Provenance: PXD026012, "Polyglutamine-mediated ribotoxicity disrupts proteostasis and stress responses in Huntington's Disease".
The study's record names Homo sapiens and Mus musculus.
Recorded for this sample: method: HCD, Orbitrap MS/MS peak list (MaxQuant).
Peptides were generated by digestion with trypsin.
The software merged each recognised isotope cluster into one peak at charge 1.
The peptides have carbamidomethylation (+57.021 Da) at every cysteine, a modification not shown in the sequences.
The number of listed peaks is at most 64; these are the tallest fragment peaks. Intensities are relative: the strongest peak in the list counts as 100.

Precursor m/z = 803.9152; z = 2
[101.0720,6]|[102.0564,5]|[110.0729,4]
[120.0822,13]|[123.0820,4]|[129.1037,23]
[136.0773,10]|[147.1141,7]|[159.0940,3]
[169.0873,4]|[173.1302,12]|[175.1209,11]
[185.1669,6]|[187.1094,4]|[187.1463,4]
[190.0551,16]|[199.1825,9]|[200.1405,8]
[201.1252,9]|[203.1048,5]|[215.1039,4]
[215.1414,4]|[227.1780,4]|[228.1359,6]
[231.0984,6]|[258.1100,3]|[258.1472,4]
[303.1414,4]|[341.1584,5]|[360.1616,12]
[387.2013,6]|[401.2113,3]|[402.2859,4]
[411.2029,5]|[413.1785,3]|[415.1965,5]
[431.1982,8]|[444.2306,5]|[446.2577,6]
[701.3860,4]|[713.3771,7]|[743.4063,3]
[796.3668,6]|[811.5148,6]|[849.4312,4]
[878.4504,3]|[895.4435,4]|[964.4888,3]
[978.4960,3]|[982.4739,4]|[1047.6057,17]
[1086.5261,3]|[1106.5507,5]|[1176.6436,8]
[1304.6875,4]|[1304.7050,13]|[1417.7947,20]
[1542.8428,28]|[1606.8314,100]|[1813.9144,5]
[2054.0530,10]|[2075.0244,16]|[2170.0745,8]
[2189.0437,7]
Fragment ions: 175.1209 -> y1, 402.2859 -> y3, 1047.6057 -> y10, 1176.6436 -> y11, 1304.7050 -> y13, 1417.7947 -> y14, 190.0551 -> b1, 303.1414 -> b2, 360.1616 -> b3, 431.1982 -> b4, 1606.8314 -> precursor, 258.1100 -> int. GAE, 102.0564 -> imm E, 120.0822 -> imm F
Putative peptide: (+42.01)-M(+15.99)LGAEGGEGFVVKVR [99%]
Chemical formula: C70H115N19O22S
Explained intensity: 42%
Order not shown by the fragments: G6-V12, K13-V14